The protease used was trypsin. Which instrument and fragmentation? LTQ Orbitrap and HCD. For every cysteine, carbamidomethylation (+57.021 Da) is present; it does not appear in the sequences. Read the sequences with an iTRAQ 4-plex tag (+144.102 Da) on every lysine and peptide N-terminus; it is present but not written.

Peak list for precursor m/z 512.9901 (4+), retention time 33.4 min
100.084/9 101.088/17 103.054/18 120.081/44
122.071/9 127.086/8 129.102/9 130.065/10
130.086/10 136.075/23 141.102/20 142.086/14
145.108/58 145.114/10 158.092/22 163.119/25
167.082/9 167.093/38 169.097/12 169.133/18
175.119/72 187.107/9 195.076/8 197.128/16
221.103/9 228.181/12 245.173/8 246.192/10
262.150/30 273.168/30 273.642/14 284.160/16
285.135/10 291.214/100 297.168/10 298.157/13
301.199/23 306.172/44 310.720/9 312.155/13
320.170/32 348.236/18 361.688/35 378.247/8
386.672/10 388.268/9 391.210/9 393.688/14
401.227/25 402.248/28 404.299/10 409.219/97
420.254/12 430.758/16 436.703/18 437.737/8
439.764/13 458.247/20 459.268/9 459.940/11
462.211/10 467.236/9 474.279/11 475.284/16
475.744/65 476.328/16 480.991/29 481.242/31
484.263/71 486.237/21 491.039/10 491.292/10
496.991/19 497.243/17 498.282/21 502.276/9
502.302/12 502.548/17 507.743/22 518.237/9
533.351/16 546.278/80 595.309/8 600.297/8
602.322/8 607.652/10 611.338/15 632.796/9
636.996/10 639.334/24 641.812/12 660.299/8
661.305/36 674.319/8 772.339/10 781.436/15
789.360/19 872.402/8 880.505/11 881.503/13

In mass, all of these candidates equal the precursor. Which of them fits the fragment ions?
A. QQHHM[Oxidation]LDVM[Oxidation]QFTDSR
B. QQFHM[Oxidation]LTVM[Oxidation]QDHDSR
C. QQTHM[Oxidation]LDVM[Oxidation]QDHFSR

Answer C: QQTHM[Oxidation]LDVM[Oxidation]QDHFSR. Ion types: b and y; matched: 4 for A, 4 for B and 15 for C.

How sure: confident
Peak annotations:
175.119	y(1)
262.150	y(2)
409.219	y(3)
546.278	y(4)
273.642	y(4)(2+)
661.305	y(5)
789.360	y(6)
518.237	y(8)(2+)
273.168	b(1)
401.227	b(2)
502.276	b(3)
639.334	b(4)
320.170	b(4)(2+)
393.688	b(5)(2+)
507.743	b(7)(2+)
158.092	y(1)-17
391.210	y(3)-18
772.339	y(6)-17
386.672	y(6)-17(2+)
872.402	y(7)-64
486.237	y(8)-64(2+)
484.263	b(3)-18
245.173	a(1)
474.279	a(3)
611.338	a(4)
496.991	prec-64(4+)
120.081	immonium F
145.108	intact tag
497.243	prec-64(4+) 13C